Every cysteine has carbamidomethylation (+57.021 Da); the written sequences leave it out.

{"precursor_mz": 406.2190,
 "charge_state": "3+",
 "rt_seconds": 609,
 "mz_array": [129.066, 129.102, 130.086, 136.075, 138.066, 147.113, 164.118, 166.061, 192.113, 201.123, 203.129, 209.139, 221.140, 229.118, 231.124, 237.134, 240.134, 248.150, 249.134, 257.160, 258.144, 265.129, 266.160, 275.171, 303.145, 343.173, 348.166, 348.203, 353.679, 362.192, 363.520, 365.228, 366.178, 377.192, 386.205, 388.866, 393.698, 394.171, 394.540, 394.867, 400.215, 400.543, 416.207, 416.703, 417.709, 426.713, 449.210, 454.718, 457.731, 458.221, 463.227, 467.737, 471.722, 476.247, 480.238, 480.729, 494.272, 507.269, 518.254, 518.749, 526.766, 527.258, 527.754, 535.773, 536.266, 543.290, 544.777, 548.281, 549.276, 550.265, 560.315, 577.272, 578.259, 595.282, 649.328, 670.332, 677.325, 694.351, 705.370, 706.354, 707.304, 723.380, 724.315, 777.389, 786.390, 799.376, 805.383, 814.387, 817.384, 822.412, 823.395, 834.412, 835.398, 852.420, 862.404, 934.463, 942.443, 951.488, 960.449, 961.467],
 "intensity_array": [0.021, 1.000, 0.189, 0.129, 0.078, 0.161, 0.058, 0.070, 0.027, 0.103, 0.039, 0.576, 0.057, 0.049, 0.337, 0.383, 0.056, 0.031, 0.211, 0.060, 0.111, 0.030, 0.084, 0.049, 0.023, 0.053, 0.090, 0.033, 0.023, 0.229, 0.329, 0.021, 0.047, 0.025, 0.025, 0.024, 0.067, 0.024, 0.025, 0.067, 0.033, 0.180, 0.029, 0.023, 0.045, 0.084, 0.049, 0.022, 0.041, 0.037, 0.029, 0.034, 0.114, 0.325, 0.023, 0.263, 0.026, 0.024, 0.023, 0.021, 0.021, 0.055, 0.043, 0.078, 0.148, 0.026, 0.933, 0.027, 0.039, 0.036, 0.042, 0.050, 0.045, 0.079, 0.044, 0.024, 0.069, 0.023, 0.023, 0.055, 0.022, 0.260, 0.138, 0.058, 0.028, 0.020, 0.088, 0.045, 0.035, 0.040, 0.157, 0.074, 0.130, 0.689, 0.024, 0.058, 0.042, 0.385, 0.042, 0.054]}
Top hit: KHVEYREQK (confidence 0.99)
PTMs: none
Formula: C53H85N17O16
Share of listed intensity explained: 73%
Backbone bonds with an ion: 7 of 8
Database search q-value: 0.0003
From protein: Eukaryotic translation initiation factor 3 subunit B (LOC113494682, A0A7E5VL21)
Residues: 641-649
Protein's organism: Trichoplusia ni
Observed mass: 1215.635 Da
Ions assigned:
129.102 → y1-H2O
130.086 → y1-NH3
136.075 → Y immonium
147.113 → y1
201.123 → int(VE-CO)
209.139 → int(HV-CO)
229.118 → int(VE)
237.134 → int(HV)
248.150 → b2-H2O
249.134 → b2-NH3
257.160 → y2-H2O
258.144 → y2-NH3
266.160 → b2
275.171 → y2
348.166 → int(HVE-H2O)
348.203 → b3-NH3
353.679 → y5-NH3++
362.192 → y5++
363.520 → y8+++
365.228 → b3
366.178 → int(HVE)
386.205 → y3-H2O
400.215 → precursor-H2O+++
400.543 → precursor-NH3+++
417.709 → y6-H2O++
426.713 → y6++
463.227 → b7-NH3++
467.737 → y7-NH3++
476.247 → y7++
494.272 → b4
526.766 → b8-H2O++
527.258 → b8-NH3++
535.773 → b8++
536.266 → y8-NH3++
543.290 → y4-NH3
544.777 → y8++
548.281 → int(VEYR)
560.315 → y4
577.272 → int(YREQ)
578.259 → int(EYRE)
705.370 → y5-H2O
706.354 → y5-NH3
723.380 → y5
834.412 → y6-H2O
835.398 → y6-NH3
852.420 → y6
934.463 → y7-NH3
951.488 → y7

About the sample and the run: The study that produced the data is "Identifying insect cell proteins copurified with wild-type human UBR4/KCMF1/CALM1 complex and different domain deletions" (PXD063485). The biological source of the sample is Trichoplusia ni. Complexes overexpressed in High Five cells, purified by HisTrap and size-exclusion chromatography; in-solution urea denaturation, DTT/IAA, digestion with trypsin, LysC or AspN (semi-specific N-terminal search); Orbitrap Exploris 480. The sample: strain: High Five cells; material: purified recombinant human UBR4/KCMF1/CALM1 complex with copurified insect proteins; extract: HisTrap affinity and size-exclusion purification. Proteins were subjected to digestion with trypsin. Tandem mass spectra were obtained on Orbitrap Exploris 480 by means of HCD fragmentation.